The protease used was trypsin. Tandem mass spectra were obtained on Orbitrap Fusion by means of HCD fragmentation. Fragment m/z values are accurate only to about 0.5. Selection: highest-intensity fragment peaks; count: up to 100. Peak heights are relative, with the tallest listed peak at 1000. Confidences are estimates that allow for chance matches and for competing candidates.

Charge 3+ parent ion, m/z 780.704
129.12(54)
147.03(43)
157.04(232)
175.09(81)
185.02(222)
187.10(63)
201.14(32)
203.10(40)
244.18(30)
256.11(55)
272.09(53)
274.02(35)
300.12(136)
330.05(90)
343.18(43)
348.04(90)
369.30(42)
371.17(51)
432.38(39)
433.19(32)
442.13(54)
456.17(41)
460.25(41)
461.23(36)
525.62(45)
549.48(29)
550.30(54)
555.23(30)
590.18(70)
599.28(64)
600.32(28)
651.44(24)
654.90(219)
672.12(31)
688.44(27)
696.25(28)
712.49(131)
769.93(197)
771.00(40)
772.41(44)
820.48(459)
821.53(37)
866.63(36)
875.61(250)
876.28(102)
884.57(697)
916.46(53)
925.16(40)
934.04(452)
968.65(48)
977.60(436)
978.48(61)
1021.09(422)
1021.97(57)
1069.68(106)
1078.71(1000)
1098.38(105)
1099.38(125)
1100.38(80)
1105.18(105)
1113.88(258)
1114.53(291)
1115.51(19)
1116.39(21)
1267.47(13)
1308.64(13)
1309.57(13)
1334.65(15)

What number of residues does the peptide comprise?
Residue count: 21.

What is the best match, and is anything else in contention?
IADSSVQTDDEEGEGRYLVTR (99%)

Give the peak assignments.
157.04 is a2 or y1-H2O | 175.09 is y1 | 185.02 is b2 | 272.09 is a3 | 300.12 is b3 | 456.17 is b5-H2O | 555.23 is b6-H2O | 651.44 is y5 | 654.90 is y11++ | 712.49 is y12++ | 769.93 is y13++ | 820.48 is y14++ | 875.61 is y15-H2O++ | 884.57 is y15++ | 934.04 is y16++ | 977.60 is y17++ | 1021.09 is y18++ | 1069.68 is y19-H2O++ | 1078.71 is y19++ | 1105.18 is y20-H2O++ | 1113.88 is y20++ | 1308.64 is y11

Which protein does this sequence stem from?
Protein bassoon (Bsn, O88737), residues 2588 to 2608.

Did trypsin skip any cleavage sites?
Yes, 1; the enzyme did not cut after R16.

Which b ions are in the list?
b2 and b3.

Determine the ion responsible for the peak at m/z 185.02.
The identity of the m/z 185.02 peak is b2: the first 2 residues (IA), charge 1+.